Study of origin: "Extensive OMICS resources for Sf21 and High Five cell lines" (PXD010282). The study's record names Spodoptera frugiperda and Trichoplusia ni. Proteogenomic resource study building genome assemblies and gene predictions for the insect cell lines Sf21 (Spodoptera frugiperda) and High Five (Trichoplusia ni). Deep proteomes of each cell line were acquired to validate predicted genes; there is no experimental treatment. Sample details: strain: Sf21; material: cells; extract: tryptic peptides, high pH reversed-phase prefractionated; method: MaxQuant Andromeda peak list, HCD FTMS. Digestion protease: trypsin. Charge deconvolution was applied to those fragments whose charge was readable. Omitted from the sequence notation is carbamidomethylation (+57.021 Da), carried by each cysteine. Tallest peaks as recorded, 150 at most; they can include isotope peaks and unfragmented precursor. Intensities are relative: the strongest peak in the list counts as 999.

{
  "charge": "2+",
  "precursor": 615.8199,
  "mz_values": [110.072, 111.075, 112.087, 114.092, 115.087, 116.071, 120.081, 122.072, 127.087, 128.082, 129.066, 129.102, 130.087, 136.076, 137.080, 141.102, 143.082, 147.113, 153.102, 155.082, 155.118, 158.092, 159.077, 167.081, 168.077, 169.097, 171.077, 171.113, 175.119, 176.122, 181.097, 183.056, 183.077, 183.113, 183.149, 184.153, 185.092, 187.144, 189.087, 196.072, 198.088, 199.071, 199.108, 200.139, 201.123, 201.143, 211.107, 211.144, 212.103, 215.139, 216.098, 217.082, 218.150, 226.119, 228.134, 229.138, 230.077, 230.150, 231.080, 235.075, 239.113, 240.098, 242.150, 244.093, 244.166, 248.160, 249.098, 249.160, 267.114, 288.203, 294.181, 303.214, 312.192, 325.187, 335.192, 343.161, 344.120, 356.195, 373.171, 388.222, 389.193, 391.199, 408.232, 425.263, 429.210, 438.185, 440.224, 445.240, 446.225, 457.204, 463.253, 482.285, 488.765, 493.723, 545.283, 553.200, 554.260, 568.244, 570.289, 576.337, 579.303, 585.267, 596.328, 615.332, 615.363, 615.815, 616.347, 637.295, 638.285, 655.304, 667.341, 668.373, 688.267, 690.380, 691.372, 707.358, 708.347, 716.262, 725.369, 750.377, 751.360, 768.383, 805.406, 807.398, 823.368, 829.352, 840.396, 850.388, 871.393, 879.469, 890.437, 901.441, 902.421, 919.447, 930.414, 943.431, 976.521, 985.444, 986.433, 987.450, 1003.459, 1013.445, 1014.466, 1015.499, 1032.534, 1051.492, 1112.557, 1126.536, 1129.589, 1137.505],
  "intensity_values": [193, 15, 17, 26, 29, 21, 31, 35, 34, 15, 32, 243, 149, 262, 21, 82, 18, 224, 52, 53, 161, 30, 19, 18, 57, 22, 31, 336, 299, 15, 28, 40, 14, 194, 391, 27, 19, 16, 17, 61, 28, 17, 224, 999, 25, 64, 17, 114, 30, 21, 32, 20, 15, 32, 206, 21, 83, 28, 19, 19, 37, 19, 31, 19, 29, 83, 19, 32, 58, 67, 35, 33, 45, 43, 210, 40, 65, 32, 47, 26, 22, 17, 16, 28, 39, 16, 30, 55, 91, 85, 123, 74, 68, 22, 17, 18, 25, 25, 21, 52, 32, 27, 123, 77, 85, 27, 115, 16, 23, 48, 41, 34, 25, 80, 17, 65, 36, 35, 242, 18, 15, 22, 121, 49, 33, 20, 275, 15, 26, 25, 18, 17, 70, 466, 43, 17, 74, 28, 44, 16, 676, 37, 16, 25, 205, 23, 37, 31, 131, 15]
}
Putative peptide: TPINDNIQSTK
Probability: 99%
Other possibilities: -
Modifications: none
Formula: C51H87N15O20
Calculated mass: 1229.6252 Da
Error: +0.1 ppm
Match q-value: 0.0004
Measured neutral mass: 1229.625 Da
Residues whose order the peaks leave open: none
Labelled peaks: [(919.447, "y8+"), (171.113, "a2+"), (129.102, "y1-H2O+"), (199.108, "b2+"), (147.113, "y1+"), (335.192, "y3+"), (1032.534, "y9+"), (130.087, "y1-NH3+"), (1129.589, "y10+"), (463.253, "y4+"), (805.406, "y7+"), (446.225, "y4-NH3+"), (457.204, "int INDN"), (248.160, "y2+"), (690.380, "y6+"), (902.421, "y8-NH3+"), (344.120, "int NDN"), (445.240, "y4-H2O+"), (576.337, "y5+"), (655.304, "b6+"), (312.192, "b3+"), (325.187, "int PIN"), (667.341, "int PINDNI"), (343.161, "int IND"), (1112.557, "y10-NH3+"), (294.181, "b3-H2O+"), (249.160, "y2+ M+1"), (356.195, "int NIQ"), (230.150, "y2-H2O+"), (181.097, "b2-H2O+"), (554.260, "int PINDN"), (1015.499, "y9-NH3+"), (638.285, "b6-NH3+"), (768.383, "b7+"), (750.377, "b7-H2O+"), (901.441, "y8-H2O+"), (637.295, "b6-H2O+"), (751.360, "b7-NH3+")]